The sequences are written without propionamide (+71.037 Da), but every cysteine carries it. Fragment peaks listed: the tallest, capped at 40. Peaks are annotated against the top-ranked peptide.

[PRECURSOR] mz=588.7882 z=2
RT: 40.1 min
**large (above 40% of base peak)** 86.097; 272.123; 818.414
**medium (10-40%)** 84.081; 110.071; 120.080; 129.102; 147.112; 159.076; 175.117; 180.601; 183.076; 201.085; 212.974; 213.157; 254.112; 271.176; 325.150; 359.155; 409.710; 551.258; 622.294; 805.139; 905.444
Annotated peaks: 175.117: y1 | 551.258: y5 | 622.294: y6 | 818.414: y8 | 409.710: y8^2 | 905.444: y9 | 201.085: b2 | 272.123: b3 | 359.155: b4 | 183.076: b2-H2O | 254.112: b3-H2O | 159.076: int SA
Top candidate: (ac)-ASASPVATMSGR
Assignment confidence: 0.99
Not ruled out: nothing close
PTMs: acetylation on the N-terminus
Formula: C47H81N15O18S
Precursor mass error: +1.2 ppm
Intensity explained: 53%
Cleavages seen: 6 of 11
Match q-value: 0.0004
Protein's organism: Bos taurus
Observed mass: 1175.562 Da
Order not shown by the fragments: A1-S2, P5-V6, T8-G11

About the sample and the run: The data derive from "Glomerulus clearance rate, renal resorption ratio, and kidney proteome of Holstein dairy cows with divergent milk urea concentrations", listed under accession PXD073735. The sample is from Bos taurus. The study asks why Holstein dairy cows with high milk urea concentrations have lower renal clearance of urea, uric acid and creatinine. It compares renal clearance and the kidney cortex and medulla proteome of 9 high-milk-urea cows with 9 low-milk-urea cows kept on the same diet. Peptides were generated by digestion with trypsin. Instrument: Q Exactive HF.